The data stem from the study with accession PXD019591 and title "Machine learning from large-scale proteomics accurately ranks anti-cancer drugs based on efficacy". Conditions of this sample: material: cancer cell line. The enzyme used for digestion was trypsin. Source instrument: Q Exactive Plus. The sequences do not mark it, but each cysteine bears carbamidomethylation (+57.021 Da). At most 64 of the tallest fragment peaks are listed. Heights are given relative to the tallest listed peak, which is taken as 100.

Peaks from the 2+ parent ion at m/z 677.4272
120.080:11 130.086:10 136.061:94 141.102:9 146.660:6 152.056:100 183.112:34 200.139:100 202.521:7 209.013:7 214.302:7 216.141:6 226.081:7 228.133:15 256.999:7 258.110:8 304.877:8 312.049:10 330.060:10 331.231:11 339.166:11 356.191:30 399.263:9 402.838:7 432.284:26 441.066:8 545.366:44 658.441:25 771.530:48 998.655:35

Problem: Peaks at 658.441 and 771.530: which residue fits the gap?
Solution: Gap 113.089: leucine or isoleucine (L/I), residue mass 113.084.

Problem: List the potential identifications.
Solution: NLQNLLILTAIK
Confidence in the match: very strong

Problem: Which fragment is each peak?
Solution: 200.139 -> a2, 771.530 -> y7, 545.366 -> y5, 998.655 -> y9, 356.191 -> b3, 432.284 -> y4, 658.441 -> y6, 228.133 -> b2, 339.166 -> b3-NH3, 331.231 -> y3, 130.086 -> y1-NH3

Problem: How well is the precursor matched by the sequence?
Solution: m/z calculated: 677.4268. Resulting error: +0.5 ppm.

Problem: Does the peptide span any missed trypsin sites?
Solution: No, none.